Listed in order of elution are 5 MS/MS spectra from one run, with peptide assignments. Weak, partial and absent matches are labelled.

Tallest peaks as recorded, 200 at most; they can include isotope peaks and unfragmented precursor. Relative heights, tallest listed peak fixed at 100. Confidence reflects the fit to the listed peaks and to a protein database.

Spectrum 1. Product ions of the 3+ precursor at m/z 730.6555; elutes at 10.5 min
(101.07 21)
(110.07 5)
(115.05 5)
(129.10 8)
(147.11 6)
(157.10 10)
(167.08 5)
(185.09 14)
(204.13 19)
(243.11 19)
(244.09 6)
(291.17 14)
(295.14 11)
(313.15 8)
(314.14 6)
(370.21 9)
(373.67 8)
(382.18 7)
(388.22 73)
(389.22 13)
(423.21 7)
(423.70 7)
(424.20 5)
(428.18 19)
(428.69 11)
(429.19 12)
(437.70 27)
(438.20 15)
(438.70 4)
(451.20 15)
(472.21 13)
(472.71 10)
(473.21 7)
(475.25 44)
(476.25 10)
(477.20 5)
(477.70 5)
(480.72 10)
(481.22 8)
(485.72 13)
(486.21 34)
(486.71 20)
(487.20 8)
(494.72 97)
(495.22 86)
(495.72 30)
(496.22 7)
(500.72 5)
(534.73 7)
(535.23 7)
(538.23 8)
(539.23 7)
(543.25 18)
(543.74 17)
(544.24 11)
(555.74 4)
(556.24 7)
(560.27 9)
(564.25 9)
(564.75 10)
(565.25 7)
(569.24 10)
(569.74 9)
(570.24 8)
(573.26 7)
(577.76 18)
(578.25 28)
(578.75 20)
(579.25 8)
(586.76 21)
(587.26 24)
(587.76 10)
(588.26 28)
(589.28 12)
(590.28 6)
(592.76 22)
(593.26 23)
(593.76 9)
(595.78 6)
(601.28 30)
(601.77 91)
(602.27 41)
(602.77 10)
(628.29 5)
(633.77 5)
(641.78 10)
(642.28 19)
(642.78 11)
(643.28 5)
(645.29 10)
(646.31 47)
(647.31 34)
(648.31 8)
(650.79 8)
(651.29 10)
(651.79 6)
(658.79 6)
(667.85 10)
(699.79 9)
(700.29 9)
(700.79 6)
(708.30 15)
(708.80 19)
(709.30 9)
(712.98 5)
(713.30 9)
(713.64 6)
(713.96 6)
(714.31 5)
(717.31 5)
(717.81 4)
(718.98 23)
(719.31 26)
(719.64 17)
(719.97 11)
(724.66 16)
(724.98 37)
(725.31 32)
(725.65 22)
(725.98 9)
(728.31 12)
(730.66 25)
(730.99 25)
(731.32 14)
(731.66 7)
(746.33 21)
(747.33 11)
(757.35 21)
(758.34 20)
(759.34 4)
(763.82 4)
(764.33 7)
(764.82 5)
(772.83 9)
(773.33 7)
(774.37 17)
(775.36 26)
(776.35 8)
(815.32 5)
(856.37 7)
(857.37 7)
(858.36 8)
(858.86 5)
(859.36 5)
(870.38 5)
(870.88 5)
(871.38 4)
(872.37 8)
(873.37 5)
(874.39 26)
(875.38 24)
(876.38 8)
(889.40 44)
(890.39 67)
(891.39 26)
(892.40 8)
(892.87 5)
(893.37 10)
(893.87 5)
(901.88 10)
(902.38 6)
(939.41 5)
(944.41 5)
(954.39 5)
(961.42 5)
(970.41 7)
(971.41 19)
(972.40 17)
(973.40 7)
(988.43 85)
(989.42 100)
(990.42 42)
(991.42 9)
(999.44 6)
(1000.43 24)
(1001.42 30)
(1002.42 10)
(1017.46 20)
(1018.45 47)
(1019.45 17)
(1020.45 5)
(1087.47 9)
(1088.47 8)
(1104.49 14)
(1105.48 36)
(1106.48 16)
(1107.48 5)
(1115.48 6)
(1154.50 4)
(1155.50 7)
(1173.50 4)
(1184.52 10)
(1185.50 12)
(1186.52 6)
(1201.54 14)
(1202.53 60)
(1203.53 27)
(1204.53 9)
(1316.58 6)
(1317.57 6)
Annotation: {"494.72": "b10++", "601.77": "y12++", "988.43": "b10", "388.22": "y4", "890.39": "y9", "1202.53": "y12", "1018.45": "y10", "646.31": "y7", "475.25": "y5", "602.27": "y12++ iso1", "724.98": "precursor-NH3+++", "1105.48": "y11", "486.21": "b10-NH3++", "725.31": "precursor-NH3+++ iso1", "1001.42": "y10-NH3", "578.25": "b12-NH3++", "588.26": "b6", "437.70": "b9++", "1203.53": "y12 iso1", "775.36": "y8", "874.39": "b9", "891.39": "y9 iso1", "730.66": "precursor+++", "730.99": "precursor+++ iso1", "1000.43": "y10-H2O", "593.26": "y12-NH3++", "592.76": "y12-H2O++", "725.65": "precursor-NH3+++ iso2", "586.76": "b12++", "746.33": "b8", "757.35": "y8-H2O", "101.07": "imm. Q", "758.34": "y8-NH3", "578.75": "b12-NH3++ iso1", "243.11": "b3", "971.41": "b10-NH3", "642.28": "b13-NH3++", "204.13": "y2", "708.80": "b14++ iso1", "428.18": "int(PSQD)", "543.25": "b11++", "577.76": "b12-H2O++", "1019.45": "y10 iso1", "543.74": "b11++ iso1", "724.66": "precursor-H2O+++", "1106.48": "y11 iso1", "451.20": "b5", "708.30": "b14++", "438.20": "b9++ iso1", "291.17": "y3", "731.32": "precursor+++ iso2", "185.09": "int(PS)", "389.22": "y4 iso1", "485.72": "b10-H2O++", "429.19": "b9-NH3++", "1185.50": "y12-NH3", "295.14": "int(PSQ-H2O)", "544.24": "b11++ iso2", "642.78": "b13-NH3++ iso1", "428.69": "b9-H2O++", "641.78": "b13-H2O++", "651.29": "b13++ iso1", "476.25": "y5 iso1", "602.77": "y12++ iso2", "901.88": "b18++", "893.37": "b18-NH3++", "157.10": "int(PS-CO)", "645.29": "b7", "1184.52": "y12-H2O", "1204.53": "y12 iso2", "709.30": "b14++ iso2", "560.27": "a6", "370.21": "y4-H2O", "725.98": "precursor-NH3+++ iso3", "700.29": "b14-NH3++ iso1", "772.83": "b15++", "593.76": "y12-NH3++ iso1", "699.79": "b14-NH3++", "1087.47": "y11-H2O", "892.40": "y9 iso2", "579.25": "b12-NH3++ iso2", "129.10": "y1-H2O", "858.36": "b17++", "872.37": "y9-H2O", "373.67": "b8++", "313.15": "int(PSQ)", "650.79": "b13++", "1088.47": "y11-H2O iso1", "535.23": "b11-NH3++ iso1", "534.73": "b11-NH3++", "857.37": "b9-NH3", "970.41": "b10-H2O", "731.66": "precursor+++ iso3", "856.37": "b9-H2O", "423.21": "a5", "773.33": "b15++ iso1", "1155.50": "b12-NH3", "764.33": "y15-H2O++", "147.11": "y1", "244.09": "int(QD)", "902.38": "b18++ iso1", "651.79": "b13++ iso2", "314.14": "b4", "658.79": "y13++", "1316.58": "y13", "700.79": "b14-NH3++ iso2", "1317.57": "y13 iso1", "858.86": "b17++ iso1", "893.87": "b18-NH3++ iso1", "110.07": "imm. H", "873.37": "y9-H2O iso1", "764.82": "y15-NH3++", "870.88": "y17++ iso1", "500.72": "y10-H2O++", "1107.48": "y11 iso2", "859.36": "b17++ iso2", "870.38": "y17++", "1020.45": "y10 iso2", "115.05": "b2", "167.08": "int(PS-H2O)", "643.28": "b13-NH3++ iso2", "892.87": "b18-H2O++", "1154.50": "b12-H2O", "763.82": "b15-H2O++", "759.34": "y8-NH3 iso1", "438.70": "b9++ iso2"}
ID: GGQAHHGTQNPSQDQ[Deamidated]GNSPSGK
Estimated probability: 65%
Runners-up: GGQAHHGTQNPSQ[Deamidated]DQGNSPSGK [20%]; GGQAHHGTQNPSQDQGN[Deamidated]SPSGK [5%]
These differ only in where the modification sits.
Protein match: Semenogelin-2 (SEMG2, Q02383)

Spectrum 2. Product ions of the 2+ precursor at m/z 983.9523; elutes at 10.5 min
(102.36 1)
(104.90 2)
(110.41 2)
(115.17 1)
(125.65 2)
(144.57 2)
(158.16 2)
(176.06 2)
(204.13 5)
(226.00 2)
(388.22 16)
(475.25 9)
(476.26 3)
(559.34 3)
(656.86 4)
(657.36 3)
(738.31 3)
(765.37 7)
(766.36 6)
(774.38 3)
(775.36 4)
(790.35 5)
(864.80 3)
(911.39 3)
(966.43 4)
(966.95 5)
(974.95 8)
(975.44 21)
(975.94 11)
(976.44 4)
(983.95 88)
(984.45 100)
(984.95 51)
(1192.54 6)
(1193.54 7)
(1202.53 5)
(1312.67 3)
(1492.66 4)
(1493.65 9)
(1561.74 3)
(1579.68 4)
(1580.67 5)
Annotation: {"984.45": "precursor++ iso1", "983.95": "precursor++", "984.95": "precursor++ iso2", "975.44": "precursor-NH3++", "388.22": "y4", "475.25": "y5", "974.95": "precursor-H2O++", "1193.54": "b11 iso1", "765.37": "b7", "1192.54": "b11", "790.35": "b15++", "1202.53": "y12", "204.13": "y2", "1579.68": "b15", "775.36": "y8", "1492.66": "b14", "476.26": "y5 iso1", "738.31": "b14-NH3++"}
ID: AHRGTQNPSQDQGN[Deamidated]SPSGK
Estimated probability: 80%
Runners-up: anything else [20%]

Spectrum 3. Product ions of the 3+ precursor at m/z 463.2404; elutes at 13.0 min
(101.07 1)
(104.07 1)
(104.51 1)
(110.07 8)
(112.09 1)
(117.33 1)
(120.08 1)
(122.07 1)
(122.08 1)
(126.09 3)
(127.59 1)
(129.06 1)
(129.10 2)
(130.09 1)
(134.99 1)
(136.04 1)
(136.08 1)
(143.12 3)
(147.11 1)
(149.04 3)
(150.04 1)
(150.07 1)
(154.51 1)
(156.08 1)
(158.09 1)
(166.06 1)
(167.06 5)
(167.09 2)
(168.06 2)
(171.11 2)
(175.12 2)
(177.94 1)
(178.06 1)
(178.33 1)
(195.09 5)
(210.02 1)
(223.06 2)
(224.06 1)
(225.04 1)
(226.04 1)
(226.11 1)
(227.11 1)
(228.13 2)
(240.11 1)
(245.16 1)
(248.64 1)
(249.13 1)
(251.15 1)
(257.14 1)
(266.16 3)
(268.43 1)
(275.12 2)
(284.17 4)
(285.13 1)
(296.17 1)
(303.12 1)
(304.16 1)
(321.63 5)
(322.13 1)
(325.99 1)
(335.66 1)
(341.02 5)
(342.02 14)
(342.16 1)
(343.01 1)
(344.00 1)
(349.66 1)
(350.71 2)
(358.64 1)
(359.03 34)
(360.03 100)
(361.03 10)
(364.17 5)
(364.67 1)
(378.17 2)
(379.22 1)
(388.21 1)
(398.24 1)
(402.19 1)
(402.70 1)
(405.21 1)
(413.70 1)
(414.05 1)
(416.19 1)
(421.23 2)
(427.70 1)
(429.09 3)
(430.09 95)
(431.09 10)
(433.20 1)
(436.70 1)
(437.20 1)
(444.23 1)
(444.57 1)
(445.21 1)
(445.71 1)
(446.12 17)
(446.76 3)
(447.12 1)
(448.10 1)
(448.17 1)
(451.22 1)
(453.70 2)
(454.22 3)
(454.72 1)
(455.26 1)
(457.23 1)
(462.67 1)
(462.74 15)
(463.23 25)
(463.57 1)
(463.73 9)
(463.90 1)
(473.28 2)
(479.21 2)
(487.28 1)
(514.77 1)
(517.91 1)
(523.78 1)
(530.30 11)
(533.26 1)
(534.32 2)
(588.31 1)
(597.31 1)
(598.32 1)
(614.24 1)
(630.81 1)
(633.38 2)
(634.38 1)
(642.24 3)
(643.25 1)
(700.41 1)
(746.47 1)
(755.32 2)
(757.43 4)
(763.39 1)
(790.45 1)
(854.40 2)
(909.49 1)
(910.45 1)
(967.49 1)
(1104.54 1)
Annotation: {"110.07": "imm. H", "321.63": "b5++", "195.09": "b2", "284.17": "y2", "642.24": "b5", "266.16": "y2-H2O", "633.38": "y5", "378.17": "b6++", "421.23": "y3", "167.09": "a2", "479.21": "b4", "755.32": "b6", "854.40": "b7", "129.10": "y1-H2O", "597.31": "y9++", "147.11": "y1", "342.16": "b3", "523.78": "y8++", "130.09": "y1-NH3", "967.49": "b8", "322.13": "b5++ iso1", "643.25": "b5 iso1", "451.22": "a4", "746.47": "y6", "909.49": "y7", "457.23": "precursor-H2O+++", "1104.54": "b9", "634.38": "y5 iso1", "427.70": "b7++", "444.23": "y10+++", "444.57": "y10+++ iso1", "120.08": "imm. F", "614.24": "a5", "240.11": "b4++"}
ID: GHFHM[Dioxidation]IVIHHK
Estimated probability: 40%
Runners-up: anything else [60%]

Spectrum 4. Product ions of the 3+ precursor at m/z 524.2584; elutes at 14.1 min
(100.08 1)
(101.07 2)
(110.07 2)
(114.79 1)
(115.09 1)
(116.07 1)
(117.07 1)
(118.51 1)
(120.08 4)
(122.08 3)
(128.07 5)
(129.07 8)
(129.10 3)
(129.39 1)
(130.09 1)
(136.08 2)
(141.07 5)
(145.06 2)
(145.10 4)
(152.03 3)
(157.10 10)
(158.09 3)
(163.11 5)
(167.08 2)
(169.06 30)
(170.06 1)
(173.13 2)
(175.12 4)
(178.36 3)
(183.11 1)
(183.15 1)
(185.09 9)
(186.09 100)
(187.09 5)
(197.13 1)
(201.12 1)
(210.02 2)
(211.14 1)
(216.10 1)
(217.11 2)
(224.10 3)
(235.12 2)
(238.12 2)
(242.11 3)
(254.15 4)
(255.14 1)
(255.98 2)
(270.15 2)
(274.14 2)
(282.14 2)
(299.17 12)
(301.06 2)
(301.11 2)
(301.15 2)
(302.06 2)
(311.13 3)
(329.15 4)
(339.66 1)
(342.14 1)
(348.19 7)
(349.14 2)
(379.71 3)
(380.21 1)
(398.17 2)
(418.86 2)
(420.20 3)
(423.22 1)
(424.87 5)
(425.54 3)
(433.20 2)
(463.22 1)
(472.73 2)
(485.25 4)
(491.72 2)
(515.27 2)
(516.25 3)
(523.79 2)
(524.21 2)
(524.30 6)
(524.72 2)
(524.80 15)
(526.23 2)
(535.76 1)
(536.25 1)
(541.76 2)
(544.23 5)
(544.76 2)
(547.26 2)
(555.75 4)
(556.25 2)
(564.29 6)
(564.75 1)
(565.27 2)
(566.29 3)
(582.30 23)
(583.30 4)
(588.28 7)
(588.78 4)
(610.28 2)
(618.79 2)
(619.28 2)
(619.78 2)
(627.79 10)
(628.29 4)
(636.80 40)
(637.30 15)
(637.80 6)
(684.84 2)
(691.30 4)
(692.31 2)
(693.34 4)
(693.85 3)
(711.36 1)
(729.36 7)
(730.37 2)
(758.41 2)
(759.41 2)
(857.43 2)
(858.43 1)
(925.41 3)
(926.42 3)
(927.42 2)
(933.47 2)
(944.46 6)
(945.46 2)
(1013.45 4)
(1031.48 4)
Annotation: none made
ID: no peptide assigned

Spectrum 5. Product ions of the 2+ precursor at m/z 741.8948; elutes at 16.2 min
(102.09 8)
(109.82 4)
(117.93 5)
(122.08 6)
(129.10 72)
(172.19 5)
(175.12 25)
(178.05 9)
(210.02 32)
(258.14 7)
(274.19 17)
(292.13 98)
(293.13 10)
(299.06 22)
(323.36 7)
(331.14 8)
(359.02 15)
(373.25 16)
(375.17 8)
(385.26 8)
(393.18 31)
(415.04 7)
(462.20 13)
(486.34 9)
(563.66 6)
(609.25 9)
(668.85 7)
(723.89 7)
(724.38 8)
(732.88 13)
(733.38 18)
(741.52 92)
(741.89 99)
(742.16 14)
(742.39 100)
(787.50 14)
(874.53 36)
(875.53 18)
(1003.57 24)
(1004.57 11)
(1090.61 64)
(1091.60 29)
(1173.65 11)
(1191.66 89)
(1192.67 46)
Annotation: {"742.39": "precursor++ iso1", "741.89": "precursor++", "292.13": "b2", "1191.66": "y11", "1090.61": "y10", "1192.67": "y11 iso1", "874.53": "y8", "393.18": "b3", "175.12": "y1", "1003.57": "y9", "875.53": "y8 iso1", "733.38": "precursor-NH3++", "274.19": "y2", "373.25": "y3", "787.50": "y7", "732.88": "precursor-H2O++", "462.20": "b4-H2O", "1004.57": "y9 iso1", "1173.65": "y11-H2O", "293.13": "b2 iso1", "486.34": "y4", "609.25": "b5", "375.17": "b3-H2O"}
ID: M[Dioxidation]KTSESSTILVVR
Estimated probability: 50%
Runners-up: anything else [50%]

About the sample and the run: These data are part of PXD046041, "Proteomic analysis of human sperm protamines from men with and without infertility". Derived from Homo sapiens. Digest: trypsin. Spectra were acquired on Orbitrap Fusion Lumos.